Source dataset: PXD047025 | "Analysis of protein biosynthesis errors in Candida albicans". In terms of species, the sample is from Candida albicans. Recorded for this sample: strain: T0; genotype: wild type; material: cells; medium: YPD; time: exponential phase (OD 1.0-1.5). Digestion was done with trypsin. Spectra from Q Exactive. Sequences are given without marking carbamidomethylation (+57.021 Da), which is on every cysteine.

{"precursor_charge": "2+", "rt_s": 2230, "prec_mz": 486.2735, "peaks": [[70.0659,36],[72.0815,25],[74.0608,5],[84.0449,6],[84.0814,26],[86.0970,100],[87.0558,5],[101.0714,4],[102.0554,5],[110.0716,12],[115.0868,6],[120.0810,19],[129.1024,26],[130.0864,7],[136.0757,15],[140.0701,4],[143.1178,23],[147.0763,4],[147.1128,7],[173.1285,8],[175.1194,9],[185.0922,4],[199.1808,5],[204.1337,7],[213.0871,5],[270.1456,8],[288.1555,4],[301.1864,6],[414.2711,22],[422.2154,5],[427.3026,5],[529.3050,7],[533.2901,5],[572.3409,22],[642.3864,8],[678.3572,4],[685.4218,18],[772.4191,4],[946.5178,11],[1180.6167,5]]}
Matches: {"ETVLDPIGK": "99%"}
Chemical formula: C43H74N10O15; Theoretical neutral mass: 970.5335 Da; Precursor mass error: -1.1 ppm; Intensity explained: 58%; Bond coverage: 5 of 8; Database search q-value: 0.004; Protein's organism: Candida albicans; Neutral mass: 970.532 Da
Marked peaks: 70.07 = P immonium; 72.08 = V immonium; 74.06 = T immonium; 84.04 = E-H2O immonium; 84.08 = K-NH3 immonium; 86.10 = L/I immonium; 102.06 = a1+; 129.10 = y1-H2O+; 130.09 = y1-NH3+; 147.11 = y1+; 204.13 = y2+; 213.09 = b2-H2O+; 414.27 = y4+; 529.31 = y5+; 642.39 = y6+
Looks chimeric with: SSIIGTIGPK [z=2] - 288.16 = b3+; 301.19 = y3+; 572.34 = y6+; 685.42 = y7+